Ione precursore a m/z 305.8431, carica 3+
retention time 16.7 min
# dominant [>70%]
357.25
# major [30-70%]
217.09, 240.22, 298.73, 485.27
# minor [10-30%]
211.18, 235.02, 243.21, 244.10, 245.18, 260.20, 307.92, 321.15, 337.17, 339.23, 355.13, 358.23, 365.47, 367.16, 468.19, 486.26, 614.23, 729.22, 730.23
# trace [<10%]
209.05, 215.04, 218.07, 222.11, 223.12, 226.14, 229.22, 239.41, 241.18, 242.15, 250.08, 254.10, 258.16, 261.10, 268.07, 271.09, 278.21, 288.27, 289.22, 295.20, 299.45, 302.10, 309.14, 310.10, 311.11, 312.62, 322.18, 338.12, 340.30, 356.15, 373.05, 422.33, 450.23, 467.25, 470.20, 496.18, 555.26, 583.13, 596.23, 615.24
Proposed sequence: SVDEKPIK [0.98]
PTMs: none | Intensity explained: 43% | Cleavages seen: 5 of 7 | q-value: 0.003 | Protein: Glycine betaine transport ATP-binding protein OpuAA (opuAA, P46920) | Residues: 2-9 | Measured neutral mass: 914.507 Da | Order not shown by the fragments: S1-V2, I7-K8
Explained peaks: y4++ or y2-NH3+ 243.21, y2+ 260.20, y5-H2O++ 298.73, b3+ 302.10, y5++ 307.92, y3-H2O+ 339.23, y3+ 357.25, y3+ isotope 358.23, y6++ 365.47, y4+ 485.27, y4+ isotope 486.26, y5+ 614.23, y5+ isotope 615.24, y6+ 729.22

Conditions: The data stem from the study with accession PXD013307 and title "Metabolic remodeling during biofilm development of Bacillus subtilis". Sample source (organism): Bacillus subtilis subsp. subtilis NCIB 3610 = ATCC 6051 = DSM 10. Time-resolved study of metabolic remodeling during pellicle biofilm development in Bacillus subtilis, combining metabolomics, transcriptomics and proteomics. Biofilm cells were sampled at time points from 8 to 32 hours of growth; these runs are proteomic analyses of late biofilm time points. The sample: strain: NCIB 3610; material: pellicle biofilm cells; time: 32 h. Digestion of the proteins employed trypsin. Fragmentation used: HCD. Fragment masses are of low resolution, good to about 0.5 m/z.